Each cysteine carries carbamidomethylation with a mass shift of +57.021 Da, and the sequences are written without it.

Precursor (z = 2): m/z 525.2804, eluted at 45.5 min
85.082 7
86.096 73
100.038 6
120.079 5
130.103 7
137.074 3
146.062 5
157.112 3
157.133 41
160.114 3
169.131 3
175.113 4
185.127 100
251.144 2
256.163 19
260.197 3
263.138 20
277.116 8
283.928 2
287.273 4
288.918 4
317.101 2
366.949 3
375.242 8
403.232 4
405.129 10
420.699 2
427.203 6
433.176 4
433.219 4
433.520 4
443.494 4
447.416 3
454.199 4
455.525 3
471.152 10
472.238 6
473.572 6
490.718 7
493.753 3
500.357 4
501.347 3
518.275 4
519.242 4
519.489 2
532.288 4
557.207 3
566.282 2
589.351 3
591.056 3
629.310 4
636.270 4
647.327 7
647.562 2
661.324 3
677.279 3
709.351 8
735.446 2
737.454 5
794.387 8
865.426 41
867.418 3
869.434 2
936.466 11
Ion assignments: 260.20 y2, 518.28 y4, 647.33 y5, 794.39 y6, 865.43 y7, 433.22 y7^2+, 936.47 y8, 185.13 b2, 256.16 b3, 403.23 b4, 661.32 b6, 629.31 y5-H2O, 157.13 a2, 277.12 int. FE, 86.10 immonium L/I, 120.08 immonium F
Top hit: IAAFEEELK (99%)
Error: +2.1 ppm; Intensity explained: 61%; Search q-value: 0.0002; Observed mass: 1048.546 Da

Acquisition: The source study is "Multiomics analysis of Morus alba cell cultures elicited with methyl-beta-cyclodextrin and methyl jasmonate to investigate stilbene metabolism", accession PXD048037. The specimen is from Morus alba. Conditions of this sample: material: suspension culture cells; extract: total protein, phenol extraction, tryptic digest. The peptides result from digestion with trypsin. Acquisition details: instrument 6550 iFunnel Q-TOF LC/MS, fragmentation CID.